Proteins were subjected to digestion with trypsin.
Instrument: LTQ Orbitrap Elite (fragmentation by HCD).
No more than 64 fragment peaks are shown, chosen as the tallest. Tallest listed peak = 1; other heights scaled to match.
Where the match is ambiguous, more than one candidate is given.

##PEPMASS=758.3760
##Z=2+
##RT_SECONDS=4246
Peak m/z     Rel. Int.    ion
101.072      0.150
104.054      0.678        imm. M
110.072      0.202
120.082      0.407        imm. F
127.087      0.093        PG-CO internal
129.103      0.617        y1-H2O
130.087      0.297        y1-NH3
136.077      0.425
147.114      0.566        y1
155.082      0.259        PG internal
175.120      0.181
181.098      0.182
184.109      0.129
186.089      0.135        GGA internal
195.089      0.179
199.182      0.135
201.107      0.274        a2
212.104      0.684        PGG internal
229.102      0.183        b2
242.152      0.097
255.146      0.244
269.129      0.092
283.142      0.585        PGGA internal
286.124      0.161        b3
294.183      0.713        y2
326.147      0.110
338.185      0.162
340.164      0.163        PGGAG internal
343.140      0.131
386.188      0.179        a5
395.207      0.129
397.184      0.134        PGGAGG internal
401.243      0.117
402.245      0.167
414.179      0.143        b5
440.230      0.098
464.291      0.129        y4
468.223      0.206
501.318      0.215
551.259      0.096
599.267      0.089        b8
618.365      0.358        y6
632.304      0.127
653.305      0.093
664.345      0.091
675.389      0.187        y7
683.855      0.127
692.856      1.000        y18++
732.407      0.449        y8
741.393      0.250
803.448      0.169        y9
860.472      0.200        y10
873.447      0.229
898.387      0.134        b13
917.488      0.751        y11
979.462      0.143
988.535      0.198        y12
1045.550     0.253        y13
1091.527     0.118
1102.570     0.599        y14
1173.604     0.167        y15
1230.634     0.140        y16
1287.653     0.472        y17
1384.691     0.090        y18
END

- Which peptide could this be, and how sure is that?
  1. MPGGAGGAGGAGGPGGIFK [secure]

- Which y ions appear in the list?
  y1, y2, y4, y6, y7, y8, y9, y10, y11, y12, y13, y14, y15, y16, y17 and y18.

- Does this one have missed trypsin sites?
  Missed cleavages: none.